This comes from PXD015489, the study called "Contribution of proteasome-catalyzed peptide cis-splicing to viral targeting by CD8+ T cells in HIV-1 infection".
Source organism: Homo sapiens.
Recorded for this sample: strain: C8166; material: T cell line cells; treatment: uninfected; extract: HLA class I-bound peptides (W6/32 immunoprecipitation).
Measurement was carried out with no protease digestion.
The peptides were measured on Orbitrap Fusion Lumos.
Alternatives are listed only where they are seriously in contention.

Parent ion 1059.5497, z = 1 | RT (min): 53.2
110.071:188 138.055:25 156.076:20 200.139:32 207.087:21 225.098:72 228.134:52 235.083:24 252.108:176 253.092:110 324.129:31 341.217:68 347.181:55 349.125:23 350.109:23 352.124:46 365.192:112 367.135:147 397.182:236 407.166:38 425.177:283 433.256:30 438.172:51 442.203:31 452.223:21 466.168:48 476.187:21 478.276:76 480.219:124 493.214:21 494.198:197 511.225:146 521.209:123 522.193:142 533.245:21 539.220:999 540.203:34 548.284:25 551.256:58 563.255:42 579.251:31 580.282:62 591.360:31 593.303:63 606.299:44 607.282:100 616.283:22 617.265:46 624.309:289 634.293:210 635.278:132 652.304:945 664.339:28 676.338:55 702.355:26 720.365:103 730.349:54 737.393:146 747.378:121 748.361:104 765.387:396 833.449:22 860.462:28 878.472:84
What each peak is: 425.177 = b4, 539.220 = b5, 652.304 = b6, 765.387 = b7, 878.472 = b8, 407.166 = b4-H2O, 521.209 = b5-H2O, 522.193 = b5-NH3, 634.293 = b6-H2O, 635.278 = b6-NH3, 747.378 = b7-H2O, 748.361 = b7-NH3, 860.462 = b8-H2O, 397.182 = a4, 511.225 = a5, 624.309 = a6, 737.393 = a7, 200.139 = NL-CO internal, 225.098 = DH-CO internal, 228.134 = NL internal, 252.108 = HN internal, 253.092 = DH internal, 324.129 = ADH internal, 341.217 = NLL internal, 365.192 = HNL internal, 367.135 = DHN internal, 438.172 = ADHN internal, 478.276 = HNLL internal, 480.219 = DHNL internal, 110.071 = imm. H
Peptide call: TADHNLLLY
Estimated confidence: secure, 99%
Other contenders: -
Molecular formula: C48H74N12O15; Monoisotopic mass: 1058.5397 Da; Mass error: +2.6 ppm; Intensity explained: 79%; Bonds covered: 5 of 8; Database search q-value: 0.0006; Taxon: Homo sapiens; Residues whose order the peaks leave open: T1-H4